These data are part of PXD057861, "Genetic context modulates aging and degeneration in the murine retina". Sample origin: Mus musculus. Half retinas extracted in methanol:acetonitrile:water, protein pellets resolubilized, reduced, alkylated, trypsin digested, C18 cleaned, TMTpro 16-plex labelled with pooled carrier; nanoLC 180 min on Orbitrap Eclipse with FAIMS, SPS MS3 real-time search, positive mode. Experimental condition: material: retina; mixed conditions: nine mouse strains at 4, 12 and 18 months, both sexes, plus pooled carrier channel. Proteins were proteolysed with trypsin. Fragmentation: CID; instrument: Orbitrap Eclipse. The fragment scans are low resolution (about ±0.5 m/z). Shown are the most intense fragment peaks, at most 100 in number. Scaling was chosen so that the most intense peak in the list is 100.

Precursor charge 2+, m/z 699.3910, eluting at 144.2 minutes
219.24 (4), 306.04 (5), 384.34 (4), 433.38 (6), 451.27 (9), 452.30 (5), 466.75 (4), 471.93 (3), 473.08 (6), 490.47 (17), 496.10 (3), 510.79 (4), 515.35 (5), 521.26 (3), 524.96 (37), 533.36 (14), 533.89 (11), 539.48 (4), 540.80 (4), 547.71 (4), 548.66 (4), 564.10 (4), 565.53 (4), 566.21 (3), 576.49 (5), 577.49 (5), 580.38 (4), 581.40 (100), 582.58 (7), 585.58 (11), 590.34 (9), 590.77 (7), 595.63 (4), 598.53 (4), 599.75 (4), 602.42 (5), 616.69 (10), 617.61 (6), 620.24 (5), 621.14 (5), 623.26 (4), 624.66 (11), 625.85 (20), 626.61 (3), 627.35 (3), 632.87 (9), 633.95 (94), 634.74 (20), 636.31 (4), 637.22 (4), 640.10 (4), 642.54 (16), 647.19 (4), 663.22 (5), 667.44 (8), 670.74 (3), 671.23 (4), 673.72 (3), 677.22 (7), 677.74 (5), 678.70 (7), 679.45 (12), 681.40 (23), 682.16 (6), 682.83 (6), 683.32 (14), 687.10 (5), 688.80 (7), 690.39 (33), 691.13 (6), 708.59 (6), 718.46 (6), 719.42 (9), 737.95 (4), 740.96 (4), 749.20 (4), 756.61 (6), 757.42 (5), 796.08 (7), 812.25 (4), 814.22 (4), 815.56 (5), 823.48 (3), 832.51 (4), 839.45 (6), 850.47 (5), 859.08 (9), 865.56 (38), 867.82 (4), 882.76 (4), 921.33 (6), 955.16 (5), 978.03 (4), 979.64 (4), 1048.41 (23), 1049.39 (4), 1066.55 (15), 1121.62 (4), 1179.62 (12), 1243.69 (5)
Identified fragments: 219.24 -> y2 +SL; 533.36 -> y6; 719.42 -> y7 +W; 832.51 -> y8 +I; 679.45 -> b3 +[TMTpro]-FNI; 865.56 -> b4 +W; 979.64 -> b6 +GG; 1066.55 -> b7 +S; 1179.62 -> b8 +L; 515.35 -> y6-H2O; 690.39 -> parent-H2O++
Ranked matches:
1) [TMTpro]-FNIWGGSLSL (almost certain)
Formula: C60[13C]7H101N13[15N]2O17; Theoretical neutral mass: 1396.7675 Da; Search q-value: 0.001; Residues the ladder does not order: F1-N2, S9-L10